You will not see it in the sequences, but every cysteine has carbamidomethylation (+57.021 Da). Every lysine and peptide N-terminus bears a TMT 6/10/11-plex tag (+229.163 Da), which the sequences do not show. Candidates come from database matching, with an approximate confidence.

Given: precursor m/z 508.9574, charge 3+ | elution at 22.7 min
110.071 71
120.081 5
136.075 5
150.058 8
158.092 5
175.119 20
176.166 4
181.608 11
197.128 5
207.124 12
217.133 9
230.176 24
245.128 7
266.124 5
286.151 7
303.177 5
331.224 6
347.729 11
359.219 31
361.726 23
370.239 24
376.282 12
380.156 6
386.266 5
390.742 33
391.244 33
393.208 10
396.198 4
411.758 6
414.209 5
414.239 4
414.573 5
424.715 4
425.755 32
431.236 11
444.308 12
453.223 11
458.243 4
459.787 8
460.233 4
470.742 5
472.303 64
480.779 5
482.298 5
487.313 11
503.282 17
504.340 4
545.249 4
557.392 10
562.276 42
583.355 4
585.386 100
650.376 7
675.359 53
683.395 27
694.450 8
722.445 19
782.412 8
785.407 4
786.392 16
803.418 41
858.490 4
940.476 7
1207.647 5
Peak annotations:
mz,ion
175.119,y_1
303.177,y_2
431.236,y_3
562.276,y_4
675.359,y_5
803.418,y_6
940.476,y_7
470.742,y_7(2+)
722.445,b_4
361.726,b_4(2+)
425.755,b_5(2+)
482.298,b_6(2+)
158.092,y_1-NH3
286.151,y_2-NH3
414.209,y_3-NH3
545.249,y_4-NH3
786.392,y_6-NH3
503.282,p-NH3(3+)
266.124,internal HQ
110.071,imm. H
Candidates, best first:
#1 EILHQLMQQR	almost certain, 99%
Calculated monoisotopic mass: 1523.8445 Da
Error: +3.8 ppm
Measured neutral mass: 1523.850 Da
Order taken from the database: E1-L3

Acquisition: The sample material stems from Escherichia coli. Conditions of this sample: strain: DH5-alpha; material: cell lysate digest; medium: LB broth. The peptides come from proteins digested with trypsin. Acquired on Orbitrap Fusion with HCD.